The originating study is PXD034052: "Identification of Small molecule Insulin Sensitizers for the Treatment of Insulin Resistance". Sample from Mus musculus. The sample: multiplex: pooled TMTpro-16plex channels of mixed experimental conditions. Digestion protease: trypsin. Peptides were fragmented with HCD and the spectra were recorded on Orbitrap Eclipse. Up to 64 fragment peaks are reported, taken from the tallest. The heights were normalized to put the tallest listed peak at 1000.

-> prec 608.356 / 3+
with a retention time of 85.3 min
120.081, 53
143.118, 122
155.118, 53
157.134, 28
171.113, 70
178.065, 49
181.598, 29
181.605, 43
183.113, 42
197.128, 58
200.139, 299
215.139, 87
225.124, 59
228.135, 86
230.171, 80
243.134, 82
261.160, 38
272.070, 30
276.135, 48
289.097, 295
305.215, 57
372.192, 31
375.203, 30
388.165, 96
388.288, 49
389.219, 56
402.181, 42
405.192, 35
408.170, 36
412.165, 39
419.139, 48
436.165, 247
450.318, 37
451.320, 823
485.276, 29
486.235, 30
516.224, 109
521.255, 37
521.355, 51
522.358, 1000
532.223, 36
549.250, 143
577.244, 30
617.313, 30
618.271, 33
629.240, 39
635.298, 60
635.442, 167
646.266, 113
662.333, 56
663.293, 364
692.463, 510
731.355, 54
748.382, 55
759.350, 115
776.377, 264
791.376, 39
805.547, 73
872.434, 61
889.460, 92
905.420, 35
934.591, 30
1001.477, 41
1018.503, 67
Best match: NIC[+57.0215]QFLIEIGLAK[+304.2071], probability 99%
Modified residues: carbamidomethylation on C3 and a TMTpro tag on K13
Elemental formula: C77[13C]7H140N18[15N]2O22S
Calculated monoisotopic mass: 1822.0347 Da
Intensity explained: 83%
Cleavages seen: 11 of 12
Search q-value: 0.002
Organism: Mus musculus
What each peak is:
- 522.36: y2
- 451.32: y1
- 692.46: y4
- 663.29: b5
- 200.14: a2
- 289.10: int(C[+57.0215]Q)
- 776.38: b6
- 436.17: int(C[+57.0215]QF)
- 635.44: y3
- 549.25: int(IC[+57.0215]QF)
- 143.12: int(IG-CO)
- 759.35: b6-NH3
- 646.27: b5-NH3
- 516.22: b4
- 388.17: b3
- 889.46: b7
- 215.14: int(IE-CO)
- 228.14: b2
- 243.13: int(IE)
- 805.55: y5
- 171.11: int(IG)
- 1018.50: b8
- 872.43: b7-NH3
- 635.30: a5
- 225.12: int(IE-H2O)
- 305.22: intact tag
- 389.22: int(QFL)
- 748.38: a6
- 120.08: F immonium
- 276.14: int(QF)
- 402.18: int(IC[+57.0215]Q)
- 1001.48: b8-NH3
- 261.16: int(FL)
- 934.59: y6